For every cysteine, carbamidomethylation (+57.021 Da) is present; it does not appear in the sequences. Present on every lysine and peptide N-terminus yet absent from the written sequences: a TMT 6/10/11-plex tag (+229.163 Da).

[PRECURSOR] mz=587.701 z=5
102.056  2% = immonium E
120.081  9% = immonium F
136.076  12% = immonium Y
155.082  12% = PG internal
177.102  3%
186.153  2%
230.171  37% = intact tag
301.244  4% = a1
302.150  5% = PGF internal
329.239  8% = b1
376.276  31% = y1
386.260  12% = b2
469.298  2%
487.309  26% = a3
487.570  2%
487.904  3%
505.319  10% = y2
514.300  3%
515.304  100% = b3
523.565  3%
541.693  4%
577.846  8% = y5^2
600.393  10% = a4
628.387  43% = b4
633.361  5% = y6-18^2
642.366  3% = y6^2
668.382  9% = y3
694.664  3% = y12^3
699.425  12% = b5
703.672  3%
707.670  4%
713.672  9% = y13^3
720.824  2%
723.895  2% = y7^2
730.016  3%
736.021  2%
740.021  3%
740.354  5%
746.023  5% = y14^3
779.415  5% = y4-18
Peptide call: VGEIAPGFAYSEYEKEYEK with a calcium ion in place of two protons (+37.947 Da); the site is not settled (90%)
Source protein: Titin (Ttn, A2ASS6)
Position in protein: 1204-1222
Species: Mus musculus
Precursor neutral mass: 2933.469 Da

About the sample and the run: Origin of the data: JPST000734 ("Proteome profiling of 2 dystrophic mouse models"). Species: Mus musculus. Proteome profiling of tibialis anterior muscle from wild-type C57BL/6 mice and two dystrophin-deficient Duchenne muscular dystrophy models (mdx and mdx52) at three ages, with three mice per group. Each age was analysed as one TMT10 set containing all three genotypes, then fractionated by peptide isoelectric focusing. Sample details: strain: C57BL/6 background; material: tibialis anterior muscle; health: mixed: healthy and Duchenne muscular dystrophy models; time: 80 weeks of age; multiplexed genotypes: wild type, mdx, mdx52 (3 mice each); fraction: IEF fraction 44. Digest: trypsin. Fragment spectra were generated by HCD and measured on Q Exactive.